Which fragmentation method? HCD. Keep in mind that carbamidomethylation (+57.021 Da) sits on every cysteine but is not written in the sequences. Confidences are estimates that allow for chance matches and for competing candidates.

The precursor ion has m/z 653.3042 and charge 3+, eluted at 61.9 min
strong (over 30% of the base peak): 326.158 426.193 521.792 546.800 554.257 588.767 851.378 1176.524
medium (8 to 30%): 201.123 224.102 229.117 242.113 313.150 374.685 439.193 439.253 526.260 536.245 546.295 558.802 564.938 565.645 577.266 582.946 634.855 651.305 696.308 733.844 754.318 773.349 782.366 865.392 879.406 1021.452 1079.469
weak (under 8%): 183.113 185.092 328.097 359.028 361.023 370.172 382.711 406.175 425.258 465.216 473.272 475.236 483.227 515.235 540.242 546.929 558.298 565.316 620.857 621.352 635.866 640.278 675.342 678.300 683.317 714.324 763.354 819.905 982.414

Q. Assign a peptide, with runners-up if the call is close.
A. Q[Deamidated]VPSGPSGAPPMPGGPHSYH
Estimated confidence: 0.99

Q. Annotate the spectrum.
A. {"int. PS": 185.09, "a2": 201.12, "int. PSG-H2O": 224.10, "b2": 229.12, "int. PSG": 242.11, "int. PSGA": 313.15, "y3": 406.18, "y8++": 426.19, "y10++": 540.24, "y18+++": 577.27, "y11++": 588.77, "y5": 640.28, "y14++": 696.31, "y7": 754.32, "y16++": 773.35, "b9": 782.37, "y8": 851.38, "y18++": 865.39, "b10": 879.41, "y9": 982.41, "y10": 1079.47, "y11": 1176.52}